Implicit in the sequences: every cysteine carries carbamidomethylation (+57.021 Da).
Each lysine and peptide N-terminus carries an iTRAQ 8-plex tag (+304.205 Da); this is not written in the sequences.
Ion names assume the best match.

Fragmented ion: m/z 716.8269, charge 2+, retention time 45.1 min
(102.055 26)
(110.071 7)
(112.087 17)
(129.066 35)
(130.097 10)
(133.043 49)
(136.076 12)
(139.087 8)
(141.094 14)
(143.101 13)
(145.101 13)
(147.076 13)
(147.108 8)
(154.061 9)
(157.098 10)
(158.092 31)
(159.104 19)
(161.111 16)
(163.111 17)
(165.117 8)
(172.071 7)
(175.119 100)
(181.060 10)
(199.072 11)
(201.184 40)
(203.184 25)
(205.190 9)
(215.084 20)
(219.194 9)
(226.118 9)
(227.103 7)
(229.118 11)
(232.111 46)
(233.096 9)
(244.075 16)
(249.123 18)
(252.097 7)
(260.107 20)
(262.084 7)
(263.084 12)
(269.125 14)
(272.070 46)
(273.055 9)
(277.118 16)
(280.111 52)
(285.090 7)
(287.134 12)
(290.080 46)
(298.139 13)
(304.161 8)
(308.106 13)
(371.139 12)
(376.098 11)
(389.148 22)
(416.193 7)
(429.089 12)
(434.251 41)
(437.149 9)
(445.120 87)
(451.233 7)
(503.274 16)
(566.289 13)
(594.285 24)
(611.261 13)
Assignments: 175.119 is y1, 133.043 is immonium C(cam), 434.251 is b1, 158.092 is y1-NH3, 102.055 is immonium E, 594.285 is b2, 389.148 is int. CVE, 112.087 is immonium R-NH3, 566.289 is a2, 611.261 is y4, 371.139 is int. CVE-H2O, 287.134 is y2-NH3, 437.149 is int. ECF, 304.161 is y2, 451.233 is y3
Sequence: ECVECFER
Certainty: near certain, 99%
Formula: C52[13C]7H93N16[15N]O20S2
Monoisotopic mass: 1431.6429 Da
Mass error: -2.6 ppm
Explained intensity: 31%
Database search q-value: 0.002

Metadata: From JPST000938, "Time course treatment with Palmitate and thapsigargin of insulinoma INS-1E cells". The sample comes from Rattus rattus. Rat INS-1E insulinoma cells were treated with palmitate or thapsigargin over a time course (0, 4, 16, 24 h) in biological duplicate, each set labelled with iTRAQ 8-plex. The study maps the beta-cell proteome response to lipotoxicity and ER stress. The sample: material: INS-1E insulinoma cells; strain: INS-1E. For digestion, trypsin was used. Mass spectrometer LTQ Orbitrap Velos, fragmentation HCD.